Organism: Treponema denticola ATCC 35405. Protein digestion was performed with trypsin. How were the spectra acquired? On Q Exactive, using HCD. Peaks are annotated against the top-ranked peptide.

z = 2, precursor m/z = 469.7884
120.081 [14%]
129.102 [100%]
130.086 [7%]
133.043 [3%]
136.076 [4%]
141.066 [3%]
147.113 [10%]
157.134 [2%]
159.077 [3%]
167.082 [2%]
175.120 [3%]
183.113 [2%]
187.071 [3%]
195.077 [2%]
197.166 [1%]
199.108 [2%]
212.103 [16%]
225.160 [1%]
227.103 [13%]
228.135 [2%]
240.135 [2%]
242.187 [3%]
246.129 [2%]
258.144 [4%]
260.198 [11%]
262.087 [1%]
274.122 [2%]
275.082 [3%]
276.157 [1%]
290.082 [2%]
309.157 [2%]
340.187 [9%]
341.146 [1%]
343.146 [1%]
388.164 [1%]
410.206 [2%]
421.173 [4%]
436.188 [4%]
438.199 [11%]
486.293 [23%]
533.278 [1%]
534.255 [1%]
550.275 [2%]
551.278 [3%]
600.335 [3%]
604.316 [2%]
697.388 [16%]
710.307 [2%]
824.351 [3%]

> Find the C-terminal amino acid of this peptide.
K, lysine.

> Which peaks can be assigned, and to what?
147.113 -> y1; 260.198 -> y2; 486.293 -> y4; 600.335 -> y5; 697.388 -> y6; 242.187 -> b2; 129.102 -> y1-H2O; 130.086 -> y1-NH3; 225.160 -> b2-NH3; 309.157 -> int(PNP); 340.187 -> int(PEI); 341.146 -> int(NPE); 438.199 -> int(PNPE)

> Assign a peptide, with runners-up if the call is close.
IKPNPEIK (confidence 0.99)

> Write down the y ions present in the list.
y1, y2, y4, y5 and y6.

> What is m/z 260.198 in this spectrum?
m/z 260.198 is identified as y2, representing the last 2 residues (IK), charge 1+.